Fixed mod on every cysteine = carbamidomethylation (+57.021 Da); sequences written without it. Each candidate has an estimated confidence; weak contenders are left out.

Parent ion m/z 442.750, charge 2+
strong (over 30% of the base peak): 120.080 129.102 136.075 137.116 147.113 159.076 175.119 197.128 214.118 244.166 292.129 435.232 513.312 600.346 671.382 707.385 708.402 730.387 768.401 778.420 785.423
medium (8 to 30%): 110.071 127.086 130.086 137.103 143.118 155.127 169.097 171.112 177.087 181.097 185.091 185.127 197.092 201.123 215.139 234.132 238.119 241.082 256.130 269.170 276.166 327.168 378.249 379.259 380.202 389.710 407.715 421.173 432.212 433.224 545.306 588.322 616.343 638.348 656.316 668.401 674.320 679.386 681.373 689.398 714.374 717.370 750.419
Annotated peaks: y1-H2O (137.116); y1 (155.127); b2-NH3 (197.092); b2 (214.118); y5 (513.312); y6 (600.346); y7 (671.382); y8-NH3 (768.401); y8 (785.423)
Assignment: VNASASSLK[+8.0142] [firm, 99%]
Share of listed intensity explained: 24% | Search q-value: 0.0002 | Protein match: Fascin (FSCN1, Q16658) | Position in protein: 33-41 | Order taken from the database: A5-L8

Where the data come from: The sample material stems from Homo sapiens. Conditions of this sample: strain: PC-3; material: cells; extract: streptavidin pull-down of APEX-biotinylated proteins; silac mix: light empty-vector APEX control and heavy APEX-G3BP1. The digesting enzyme was trypsin. Instrument: Orbitrap Fusion Lumos (fragmentation by HCD).